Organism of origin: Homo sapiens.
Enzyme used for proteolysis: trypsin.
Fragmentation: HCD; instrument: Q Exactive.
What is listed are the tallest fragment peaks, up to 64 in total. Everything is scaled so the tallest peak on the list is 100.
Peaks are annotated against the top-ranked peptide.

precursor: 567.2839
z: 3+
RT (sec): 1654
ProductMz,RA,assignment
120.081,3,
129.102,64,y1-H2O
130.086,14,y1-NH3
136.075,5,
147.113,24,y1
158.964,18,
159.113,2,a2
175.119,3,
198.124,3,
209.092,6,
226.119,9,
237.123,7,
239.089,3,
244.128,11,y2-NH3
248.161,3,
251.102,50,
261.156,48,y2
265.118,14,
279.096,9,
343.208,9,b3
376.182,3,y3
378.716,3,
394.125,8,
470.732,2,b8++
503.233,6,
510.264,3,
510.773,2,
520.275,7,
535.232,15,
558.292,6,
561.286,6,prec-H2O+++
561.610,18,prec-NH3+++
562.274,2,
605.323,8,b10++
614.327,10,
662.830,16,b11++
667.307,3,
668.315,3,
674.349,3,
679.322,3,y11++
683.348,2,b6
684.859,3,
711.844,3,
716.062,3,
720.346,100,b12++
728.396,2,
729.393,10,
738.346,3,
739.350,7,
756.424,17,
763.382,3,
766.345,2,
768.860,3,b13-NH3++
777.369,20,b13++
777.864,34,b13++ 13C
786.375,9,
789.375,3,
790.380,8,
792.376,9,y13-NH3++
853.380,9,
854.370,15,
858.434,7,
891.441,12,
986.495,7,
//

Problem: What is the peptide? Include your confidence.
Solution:
  VSRPENEQLRN[Deamidated]DNK, probability 98%

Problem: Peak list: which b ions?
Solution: b3, b6, b8, b10, b11, b12 and b13.